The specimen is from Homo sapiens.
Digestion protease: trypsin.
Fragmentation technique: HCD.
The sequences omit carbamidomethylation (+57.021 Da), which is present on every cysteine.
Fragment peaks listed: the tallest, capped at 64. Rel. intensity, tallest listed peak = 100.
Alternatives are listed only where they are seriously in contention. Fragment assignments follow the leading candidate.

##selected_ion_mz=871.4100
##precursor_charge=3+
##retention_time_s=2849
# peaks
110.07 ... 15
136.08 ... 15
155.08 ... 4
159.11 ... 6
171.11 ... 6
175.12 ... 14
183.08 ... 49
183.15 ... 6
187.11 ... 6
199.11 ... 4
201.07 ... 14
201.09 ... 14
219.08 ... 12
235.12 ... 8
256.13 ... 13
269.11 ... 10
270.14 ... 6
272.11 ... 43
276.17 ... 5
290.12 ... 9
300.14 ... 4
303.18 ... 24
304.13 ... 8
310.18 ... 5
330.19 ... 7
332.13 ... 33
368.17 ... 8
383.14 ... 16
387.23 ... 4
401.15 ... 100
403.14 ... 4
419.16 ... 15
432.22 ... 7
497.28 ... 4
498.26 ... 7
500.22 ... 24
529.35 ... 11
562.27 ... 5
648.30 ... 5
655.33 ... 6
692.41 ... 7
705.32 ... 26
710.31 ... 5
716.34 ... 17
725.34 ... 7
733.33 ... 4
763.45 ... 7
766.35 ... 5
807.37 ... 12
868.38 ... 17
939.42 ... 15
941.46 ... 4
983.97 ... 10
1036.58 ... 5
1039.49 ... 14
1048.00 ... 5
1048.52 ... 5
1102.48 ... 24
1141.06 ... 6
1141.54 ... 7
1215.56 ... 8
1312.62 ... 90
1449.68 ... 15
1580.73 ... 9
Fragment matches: y1 175.12, y2 303.18, y3 432.22, y5 648.30, y6 705.32, y7 868.38, y8 939.42, y9 1102.48, y10 1215.56, y11 1312.62, y12 1449.68, y12^2 725.34, y13 1580.73, y17^2 983.97, y18^2 1048.00, y20^2 1141.06, b2 201.09, b3 332.13, b4 419.16, y12-18^2 716.34, y18-17^2 1039.49, b2-18 183.08, b4-18 401.15, b5-18 500.22, a3 304.13, int. SV-28 159.11, int. SV 187.11, int. MS-18 201.07, int. MS 219.08, int. HP 235.12, int. MH 269.11, int. AMS-18 272.11, int. AMS 290.12, int. VMH 368.17, int. GSEE 403.14, imm H 110.07, imm Y 136.08
Peptide matches:
#1 [Acetyl]-SAMSVQSSLVMHPIYAYGSEEQR (confidence 0.99)
Modifications: acetylation on the N-terminus; Formula: C112H174N30O38S2; Precursor error: +1.3 ppm; Source protein: Glutaryl-CoA dehydrogenase, mitochondrial (GCDH, Q92947); Order not fixed by the main ion series: S1-A2, S7-V10, S19-E20